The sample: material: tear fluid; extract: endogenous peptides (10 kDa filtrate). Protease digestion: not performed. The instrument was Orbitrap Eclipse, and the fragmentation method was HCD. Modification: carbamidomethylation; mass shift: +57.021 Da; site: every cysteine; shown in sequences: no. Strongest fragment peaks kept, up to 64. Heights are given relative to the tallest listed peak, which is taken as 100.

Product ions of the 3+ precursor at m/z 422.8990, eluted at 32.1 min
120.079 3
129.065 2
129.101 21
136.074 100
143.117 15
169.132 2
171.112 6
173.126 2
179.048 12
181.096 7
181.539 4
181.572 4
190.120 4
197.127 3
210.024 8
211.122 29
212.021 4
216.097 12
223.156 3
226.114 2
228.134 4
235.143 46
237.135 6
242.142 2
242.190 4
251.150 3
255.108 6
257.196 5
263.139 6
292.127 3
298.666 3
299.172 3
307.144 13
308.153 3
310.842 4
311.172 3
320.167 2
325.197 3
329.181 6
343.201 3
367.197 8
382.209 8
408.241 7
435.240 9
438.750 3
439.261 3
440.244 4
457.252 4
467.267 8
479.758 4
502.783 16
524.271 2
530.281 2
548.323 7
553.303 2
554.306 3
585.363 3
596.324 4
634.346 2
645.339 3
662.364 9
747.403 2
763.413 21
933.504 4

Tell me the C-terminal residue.
That is cysteine (C).

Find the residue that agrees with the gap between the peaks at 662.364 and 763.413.
They sit 101.049 apart, and that matches threonine (T) (residue mass 101.048).

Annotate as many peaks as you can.
- 136.074: immonium Y
- 235.143: a2
- 763.413: y6
- 502.783: y9++
- 143.117: VA-CO internal
- 307.144: y2
- 179.048: y1
- 216.097: TN internal
- 435.240: y3
- 662.364: y5
- 467.267: y8++
- 382.209: y6++
- 548.323: y4
- 171.112: VA internal
- 329.181: ITN internal
- 263.139: b2
- 257.196: KK internal
- 933.504: y8
- 228.134: NL internal
- 438.750: y7++
- 311.172: ITN-H2O internal
- 645.339: y5-NH3
- 129.065: AG internal

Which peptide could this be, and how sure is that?
YVAGITNLKKC
Confidence in the match: high, 99%
Competing matches: none

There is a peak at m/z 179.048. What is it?
That's y1 at m/z 179.048, in other words the last residue (C), charge 1+.

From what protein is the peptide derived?
Lactotransferrin (LTF, P02788), residues 686 to 696.